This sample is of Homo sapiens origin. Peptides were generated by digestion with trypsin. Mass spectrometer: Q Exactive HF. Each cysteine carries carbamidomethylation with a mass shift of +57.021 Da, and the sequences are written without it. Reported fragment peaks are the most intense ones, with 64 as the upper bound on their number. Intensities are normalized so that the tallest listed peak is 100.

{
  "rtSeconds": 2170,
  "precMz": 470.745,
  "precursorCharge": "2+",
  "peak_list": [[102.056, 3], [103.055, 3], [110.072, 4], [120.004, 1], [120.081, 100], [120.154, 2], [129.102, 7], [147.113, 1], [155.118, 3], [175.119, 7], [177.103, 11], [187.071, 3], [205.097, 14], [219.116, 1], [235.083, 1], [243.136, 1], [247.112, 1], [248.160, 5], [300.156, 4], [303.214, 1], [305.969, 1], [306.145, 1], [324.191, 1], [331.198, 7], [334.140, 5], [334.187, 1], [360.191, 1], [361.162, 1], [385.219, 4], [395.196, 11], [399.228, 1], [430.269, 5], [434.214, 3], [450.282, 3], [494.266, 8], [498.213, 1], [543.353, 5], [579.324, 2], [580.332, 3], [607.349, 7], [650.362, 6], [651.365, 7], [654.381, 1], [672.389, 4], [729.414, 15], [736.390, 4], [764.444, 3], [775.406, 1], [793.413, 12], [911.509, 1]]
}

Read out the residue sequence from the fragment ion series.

Charge 2+ and m/z 470.745 put the neutral mass of the precursor at 939.475 Da.

y series from the C-terminal end, starting value H2O + H+ (19.018):
y1 147.113: +128.095 = K
y2 248.160: +101.047 = T
y3 395.196: +147.036 = M(+15.99)
y4 494.266: +99.070 = V
y5 607.349: +113.083 = L/I
y6 736.390: +129.041 = E
y7 793.413: +57.023 = G
Between the last y ion and the whole peptide (MH+): 147.07 = F

The b series is read from the N-terminus and starts from a proton (1.007):
b2 205.097: +204.090 = a gap that fits F + G (order open)
b3 334.140: +129.043 = E

For the matched peptide, FGELVM[+15.9949]TK, the calculated mass is 939.474 Da. These steps cannot tell L from I.

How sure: almost certain
Explained peaks: 147.113: y1 +K; 248.160: y2 +T; 395.196: y3 +M[+15.9949]; 494.266: y4 +V; 607.349: y5 +L; 736.390: y6 +E; 793.413: y7 +G; 205.097: b2 +FG; 334.140: b3 +E; 129.102: y1-H2O; 331.198: y3-CH4SO; 430.269: y4-CH4SO; 543.353: y5-CH4SO; 672.389: y6-CH4SO; 729.414: y7-CH4SO; 775.406: y7-H2O; 177.103: a2; 306.145: a3; 187.071: int GE; 243.136: int EL; 300.156: int GEL; 102.056: imm E; 120.081: imm F
Probably mixed in: M[+15.9949]VNHFIAEFKR (3+), giving 175.119: y1; 247.112: b2; 303.214: y2; 450.282: y3; 498.213: b4; 579.324: y4; 650.362: y5